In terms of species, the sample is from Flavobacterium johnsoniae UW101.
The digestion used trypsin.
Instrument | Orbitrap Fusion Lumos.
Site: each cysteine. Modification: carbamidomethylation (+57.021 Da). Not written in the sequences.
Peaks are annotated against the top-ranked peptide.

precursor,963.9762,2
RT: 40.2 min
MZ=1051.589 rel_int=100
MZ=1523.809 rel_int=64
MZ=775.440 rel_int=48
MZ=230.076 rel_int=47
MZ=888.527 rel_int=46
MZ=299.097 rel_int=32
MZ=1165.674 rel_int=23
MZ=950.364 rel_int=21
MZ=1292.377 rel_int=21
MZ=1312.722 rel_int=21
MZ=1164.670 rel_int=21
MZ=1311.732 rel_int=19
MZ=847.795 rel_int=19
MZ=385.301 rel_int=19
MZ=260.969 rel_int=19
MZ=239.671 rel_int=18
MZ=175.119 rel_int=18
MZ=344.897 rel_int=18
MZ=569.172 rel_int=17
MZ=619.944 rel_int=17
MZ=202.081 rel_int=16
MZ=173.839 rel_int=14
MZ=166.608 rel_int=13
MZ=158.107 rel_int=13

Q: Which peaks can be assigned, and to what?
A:
175.119  y1 +R
775.440  y7
888.527  y8 +L
1051.589  y9 +Y
1164.670  y10 +L
1311.732  y11 +F
1523.809  y13 +PD
230.076  b2 +ND
299.097  b3-H2O
202.081  a2
1165.674  y10 iso1

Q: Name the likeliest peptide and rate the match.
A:
1. NDSSPDFLYLSTIGNKR - 0.99

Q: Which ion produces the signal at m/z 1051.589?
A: m/z: 1051.589 | Ion: y9 | Description: the last 9 residues (YLSTIGNKR), charge 1+